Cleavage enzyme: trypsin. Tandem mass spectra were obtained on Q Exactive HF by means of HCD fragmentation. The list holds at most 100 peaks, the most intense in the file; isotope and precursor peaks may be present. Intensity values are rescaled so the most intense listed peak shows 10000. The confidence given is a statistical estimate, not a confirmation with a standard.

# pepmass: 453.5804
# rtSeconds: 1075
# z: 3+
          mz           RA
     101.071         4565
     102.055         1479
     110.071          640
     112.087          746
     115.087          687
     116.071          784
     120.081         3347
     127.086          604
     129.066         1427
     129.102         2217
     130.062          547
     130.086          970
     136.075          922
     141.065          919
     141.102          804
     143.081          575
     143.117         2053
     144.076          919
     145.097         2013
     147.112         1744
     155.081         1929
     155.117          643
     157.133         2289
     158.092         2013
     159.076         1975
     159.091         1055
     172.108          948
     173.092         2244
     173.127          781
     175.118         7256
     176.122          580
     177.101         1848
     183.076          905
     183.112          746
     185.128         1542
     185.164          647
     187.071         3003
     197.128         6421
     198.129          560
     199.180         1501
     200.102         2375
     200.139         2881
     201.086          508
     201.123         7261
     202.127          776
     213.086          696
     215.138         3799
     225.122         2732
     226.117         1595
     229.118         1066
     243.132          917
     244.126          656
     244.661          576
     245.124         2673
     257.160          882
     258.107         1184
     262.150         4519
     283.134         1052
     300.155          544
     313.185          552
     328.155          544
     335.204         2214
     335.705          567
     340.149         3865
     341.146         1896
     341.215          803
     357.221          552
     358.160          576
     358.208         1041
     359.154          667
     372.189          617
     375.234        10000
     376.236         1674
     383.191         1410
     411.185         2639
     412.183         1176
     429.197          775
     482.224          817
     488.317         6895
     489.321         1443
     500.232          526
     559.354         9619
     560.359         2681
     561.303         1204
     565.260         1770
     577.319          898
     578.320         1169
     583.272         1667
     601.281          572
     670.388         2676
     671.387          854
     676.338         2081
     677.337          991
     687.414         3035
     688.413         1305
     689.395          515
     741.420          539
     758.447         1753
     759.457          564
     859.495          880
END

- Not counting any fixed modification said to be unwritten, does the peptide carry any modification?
  No modification to report.

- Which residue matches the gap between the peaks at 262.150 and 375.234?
  The peaks are 113.084 apart, matching leucine or isoleucine (L/I) with residue mass 113.084.

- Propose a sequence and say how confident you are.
  ELDAATAQAIISR (firm)

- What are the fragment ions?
  375.23: y3, 559.35: y5, 201.12: internal IS, 175.12: y1, 488.32: y4, 101.07: Q immonium, 262.15: y2, 340.15: b3-18, 215.14: a2, 687.41: y6, 187.07: internal DA, 225.12: b2-18, 560.36: y5 isotope, 670.39: y6-17, 245.12: y2-17, 411.19: b4-18, 200.10: internal AQ, 157.13: internal AI-28, 173.09: internal AT, 335.20: y6-18^2+, 145.10: internal AT-28, 158.09: y1-17, 159.08: internal DA-28, 155.08: internal AT-18, 758.45: y7, 376.24: y3 isotope, 583.27: b6-18, 226.12: internal AAT-18, 185.13: internal AI, 102.06: a1, 489.32: y4 isotope, 688.41: y6 isotope, 258.11: internal DAA, 229.12: internal LD, 358.21: y3-17, 172.11: internal AQ-28, 243.13: b2, 859.50: y8, 671.39: y6-17 isotope, 482.22: b5-18, 173.13: internal IS-28, 202.13: internal IS isotope, 429.20: b4, 112.09: R-17 immonium, 183.11: internal IS-18, 115.09: internal AA-28, 359.15: internal DAAT, 244.13: internal AAT, 372.19: internal ATAQ, 176.12: y1 isotope, 358.16: b3, 244.66: y4^2+, 143.08: internal AA, 601.28: b6, 335.71: y6-18^2+ isotope, 759.46: y7 isotope, 313.19: internal QAI, 357.22: y3-18, 300.16: internal LDA, 741.42: y7-17, 500.23: b5

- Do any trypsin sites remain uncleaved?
  No.

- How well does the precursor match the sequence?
  From the calculated m/z, 453.5807, an error of -0.6 ppm follows.

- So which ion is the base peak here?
  m/z 375.234 = y3; the last 3 residues (ISR), charge 1+.

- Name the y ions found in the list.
  y1, y2, y3, y4, y5, y6, y7 and y8.